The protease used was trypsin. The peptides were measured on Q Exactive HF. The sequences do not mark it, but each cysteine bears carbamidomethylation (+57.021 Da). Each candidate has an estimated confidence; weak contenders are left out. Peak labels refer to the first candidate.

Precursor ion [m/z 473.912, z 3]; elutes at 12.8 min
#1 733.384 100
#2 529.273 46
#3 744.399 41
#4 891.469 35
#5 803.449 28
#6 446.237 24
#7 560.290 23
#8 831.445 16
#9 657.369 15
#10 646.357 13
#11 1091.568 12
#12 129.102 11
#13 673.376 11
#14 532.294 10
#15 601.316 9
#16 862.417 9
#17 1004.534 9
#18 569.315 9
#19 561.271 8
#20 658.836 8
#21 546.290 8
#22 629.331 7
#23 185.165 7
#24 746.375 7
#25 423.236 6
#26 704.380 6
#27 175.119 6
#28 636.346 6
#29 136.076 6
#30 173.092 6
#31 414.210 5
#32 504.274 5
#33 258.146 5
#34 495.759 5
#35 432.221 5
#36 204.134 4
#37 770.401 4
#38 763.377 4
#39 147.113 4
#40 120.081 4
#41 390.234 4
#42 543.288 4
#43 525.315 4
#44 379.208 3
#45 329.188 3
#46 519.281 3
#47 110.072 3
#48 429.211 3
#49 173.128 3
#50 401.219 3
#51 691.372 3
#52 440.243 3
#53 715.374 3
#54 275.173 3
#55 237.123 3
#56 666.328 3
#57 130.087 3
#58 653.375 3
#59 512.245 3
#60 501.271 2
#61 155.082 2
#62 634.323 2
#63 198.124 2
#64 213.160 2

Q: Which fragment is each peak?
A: 175.119 is y1 +R, 432.221 is y3 +QE, 529.273 is y4 +P, 657.369 is y5 +K, 329.188 is y5²⁺, 744.399 is y6 +S, 1004.534 is y8 +LF, 1091.568 is y9 +S, 546.290 is y9²⁺, 763.377 is b7, 891.469 is b8 +K, 446.237 is b8²⁺, 414.210 is y3-H2O, 512.245 is y4-NH3, 601.316 is y10-H2O²⁺, 666.328 is y11-NH3²⁺, 173.092 is a2, 120.081 is Imm-F

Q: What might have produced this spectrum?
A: AEQSLFSKPQER
ID confidence: confident

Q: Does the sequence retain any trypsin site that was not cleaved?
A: No missed sites.

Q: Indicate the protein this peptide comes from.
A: Stalled ribosome sensor GCN1-like N-terminal domain-containing protein (PPAR00522_LOCUS9794, A0A7S0YD09, Polytomella parva), residues 8 to 19.

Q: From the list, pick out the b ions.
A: b7 and b8.

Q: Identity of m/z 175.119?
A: m/z 175.119: y1, the last residue (R), charge 1+.